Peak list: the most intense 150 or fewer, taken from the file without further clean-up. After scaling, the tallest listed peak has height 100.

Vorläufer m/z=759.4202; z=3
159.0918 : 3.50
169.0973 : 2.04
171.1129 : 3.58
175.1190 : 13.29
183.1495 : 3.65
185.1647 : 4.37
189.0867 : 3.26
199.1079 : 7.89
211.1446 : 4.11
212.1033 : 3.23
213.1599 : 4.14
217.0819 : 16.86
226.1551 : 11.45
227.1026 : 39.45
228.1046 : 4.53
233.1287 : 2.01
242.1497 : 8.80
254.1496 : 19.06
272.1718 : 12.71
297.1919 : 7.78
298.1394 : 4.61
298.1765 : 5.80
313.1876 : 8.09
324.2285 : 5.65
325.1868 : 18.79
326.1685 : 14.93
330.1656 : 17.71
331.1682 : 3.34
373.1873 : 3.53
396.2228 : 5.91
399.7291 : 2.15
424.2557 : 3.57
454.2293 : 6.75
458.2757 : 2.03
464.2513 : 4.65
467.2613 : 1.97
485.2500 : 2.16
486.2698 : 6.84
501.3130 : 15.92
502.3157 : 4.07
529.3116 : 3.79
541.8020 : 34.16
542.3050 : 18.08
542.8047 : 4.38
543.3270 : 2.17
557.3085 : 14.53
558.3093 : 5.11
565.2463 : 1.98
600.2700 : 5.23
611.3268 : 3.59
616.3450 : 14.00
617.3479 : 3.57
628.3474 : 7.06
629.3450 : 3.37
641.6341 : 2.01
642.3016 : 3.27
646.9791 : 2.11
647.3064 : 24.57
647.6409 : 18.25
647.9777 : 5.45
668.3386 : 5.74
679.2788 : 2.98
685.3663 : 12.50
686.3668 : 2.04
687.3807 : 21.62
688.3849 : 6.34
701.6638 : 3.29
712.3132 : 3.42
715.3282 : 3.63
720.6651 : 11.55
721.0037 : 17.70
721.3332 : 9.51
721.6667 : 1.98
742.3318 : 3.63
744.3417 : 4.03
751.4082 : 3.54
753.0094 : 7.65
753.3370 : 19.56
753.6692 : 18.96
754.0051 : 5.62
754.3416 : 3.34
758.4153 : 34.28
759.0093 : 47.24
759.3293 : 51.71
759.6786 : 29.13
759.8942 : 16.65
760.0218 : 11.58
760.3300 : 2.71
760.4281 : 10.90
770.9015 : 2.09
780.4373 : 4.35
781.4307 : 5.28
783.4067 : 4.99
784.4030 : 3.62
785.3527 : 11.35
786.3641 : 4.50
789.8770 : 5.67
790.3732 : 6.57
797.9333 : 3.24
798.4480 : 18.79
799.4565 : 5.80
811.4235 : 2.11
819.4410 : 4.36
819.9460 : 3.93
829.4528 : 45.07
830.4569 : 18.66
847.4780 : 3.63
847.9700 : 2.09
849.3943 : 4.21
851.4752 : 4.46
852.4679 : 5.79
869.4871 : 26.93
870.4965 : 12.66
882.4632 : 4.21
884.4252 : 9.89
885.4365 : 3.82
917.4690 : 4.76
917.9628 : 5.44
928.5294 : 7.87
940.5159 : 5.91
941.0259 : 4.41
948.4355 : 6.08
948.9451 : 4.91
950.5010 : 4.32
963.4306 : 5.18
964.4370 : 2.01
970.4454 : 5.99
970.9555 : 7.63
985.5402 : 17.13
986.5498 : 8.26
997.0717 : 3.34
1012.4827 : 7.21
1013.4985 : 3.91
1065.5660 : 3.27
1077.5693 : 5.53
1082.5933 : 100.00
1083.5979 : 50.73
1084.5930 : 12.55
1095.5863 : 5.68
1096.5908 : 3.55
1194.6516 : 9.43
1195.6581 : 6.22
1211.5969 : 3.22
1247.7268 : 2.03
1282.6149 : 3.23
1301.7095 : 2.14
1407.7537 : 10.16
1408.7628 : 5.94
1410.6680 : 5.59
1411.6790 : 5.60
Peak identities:
| m/z | ion |
|---|---|
| 169.0973 | int AP |
| 171.1129 | int GL |
| 175.1190 | y1 |
| 199.1079 | int PE-CO |
| 227.1026 | int PE |
| 228.1046 | int PE iso1 |
| 242.1497 | b2 |
| 254.1496 | int VPG |
| 298.1394 | int APE |
| 313.1876 | b3 |
| 325.1868 | int PGVA |
| 326.1685 | int PEV |
| 373.1873 | int PAFG |
| 396.2228 | int PGVAA |
| 464.2513 | b5-NH3 |
| 467.2613 | int PGVAAA |
| 486.2698 | int PAFGL |
| 501.3130 | y4 |
| 502.3157 | y4 iso1 |
| 541.8020 | y11++ |
| 542.3050 | y11++ iso1 |
| 542.8047 | y11++ iso2 |
| 557.3085 | int PAFGLA |
| 558.3093 | int PAFGLA iso1 |
| 611.3268 | b6-NH3 |
| 616.3450 | y5 |
| 617.3479 | y5 iso1 |
| 628.3474 | b6 |
| 629.3450 | b6 iso1 |
| 668.3386 | b7-NH3 |
| 685.3663 | b7 |
| 686.3668 | b7 iso1 |
| 687.3807 | y6 |
| 688.3849 | y6 iso1 |
| 780.4373 | b8-H2O |
| 781.4307 | b8-NH3 |
| 798.4480 | b8 |
| 799.4565 | b8 iso1 |
| 829.4528 | y8 |
| 830.4569 | y8 iso1 |
| 851.4752 | b9-H2O |
| 852.4679 | b9-NH3 |
| 869.4871 | b9 |
| 870.4965 | b9 iso1 |
| 928.5294 | y9 |
| 985.5402 | y10 |
| 986.5498 | y10 iso1 |
| 1065.5660 | y11-NH3 |
| 1077.5693 | b11-H2O |
| 1082.5933 | y11 |
| 1083.5979 | y11 iso1 |
| 1084.5930 | y11 iso2 |
| 1095.5863 | b11 |
| 1096.5908 | b11 iso1 |
| 1194.6516 | b12 |
| 1195.6581 | b12 iso1 |
| 1407.7537 | y14 |
| 1408.7628 | y14 iso1 |
Proposed peptide: QLAPAFGLAPEVPGVAAADVQVR (99%)
Theoretical neutral mass: 2275.2325 Da
Error: +2.8 ppm
Matched intensity: 52%
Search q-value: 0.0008
Organism: Paracoccus denitrificans
Neutral mass: 2275.239 Da
Order not fixed by the main ion series: Q1-L2, P4-F6, P10-E11, V20-V22

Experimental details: organism=Paracoccus denitrificans SD1. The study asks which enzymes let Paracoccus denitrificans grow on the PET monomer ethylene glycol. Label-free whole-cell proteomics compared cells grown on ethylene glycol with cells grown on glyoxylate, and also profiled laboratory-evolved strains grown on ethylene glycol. The sample: material: cells. The digest was prepared with trypsin. Fragmentation by HCD; spectra measured on Orbitrap Exploris 480.